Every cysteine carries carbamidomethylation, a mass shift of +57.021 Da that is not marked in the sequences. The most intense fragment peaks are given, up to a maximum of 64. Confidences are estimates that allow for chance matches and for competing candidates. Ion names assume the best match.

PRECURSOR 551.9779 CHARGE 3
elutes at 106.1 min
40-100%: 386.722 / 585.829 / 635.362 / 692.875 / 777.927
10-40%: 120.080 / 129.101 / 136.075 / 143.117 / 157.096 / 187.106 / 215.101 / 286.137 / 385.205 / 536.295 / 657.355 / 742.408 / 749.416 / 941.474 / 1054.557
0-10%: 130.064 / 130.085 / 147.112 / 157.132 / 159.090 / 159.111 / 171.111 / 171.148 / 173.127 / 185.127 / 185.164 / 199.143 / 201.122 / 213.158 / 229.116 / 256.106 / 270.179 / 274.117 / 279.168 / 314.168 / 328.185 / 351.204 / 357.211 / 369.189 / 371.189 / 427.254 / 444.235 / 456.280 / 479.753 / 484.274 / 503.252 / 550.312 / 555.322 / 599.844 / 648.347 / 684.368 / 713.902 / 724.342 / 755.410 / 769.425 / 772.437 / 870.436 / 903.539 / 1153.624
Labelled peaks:
* 503.252 = y5
* 772.437 = y7 +LR
* 386.722 = y7^2
* 444.235 = y8^2 +D
* 479.753 = y9^2 +A
* 536.295 = y10^2 +L
* 585.829 = y11^2 +V
* 635.362 = y12^2 +V
* 692.875 = y13^2 +D
* 749.416 = y14^2 +I
* 777.927 = y15^2 +G
* 157.096 = b2 +VG
* 270.179 = b3 +I
* 385.205 = b4 +D
* 484.274 = b5 +V
* 755.410 = y7-NH3
* 870.436 = y8-NH3
* 941.474 = y9-NH3
* 1054.557 = y10-NH3
* 1153.624 = y11-NH3
* 684.368 = y13-NH3^2
* 129.101 = a2
* 357.211 = a4
* 456.280 = a5
* 143.117 = internal GI-CO
* 157.132 = internal LA-CO
* 171.111 = internal GI
* 171.148 = internal VV-CO
* 185.127 = internal LA
* 185.164 = internal VL-CO
* 187.106 = internal DV-CO
* 199.143 = internal VV
* 201.122 = internal ID-CO
* 213.158 = internal VL
* 215.101 = internal DV
* 229.116 = internal ID
* 286.137 = internal GID
* 314.168 = internal DVV
* 328.185 = internal IDV
* 427.254 = internal IDVV
Match: VGIDVVLADLRARGEA
Confidence in the match: 0.90
Formula: C71H124N22O23 | Calculated mass: 1652.9210 Da | Mass error: -5.5 ppm | Bonds covered: 10 of 15 | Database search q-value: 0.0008 | Neutral mass: 1652.912 Da | Order not shown by the fragments: L10-R11, A12-A16

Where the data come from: The proteins underwent trypsin digestion. Peptides were fragmented with HCD and the spectra were recorded on Q Exactive Plus.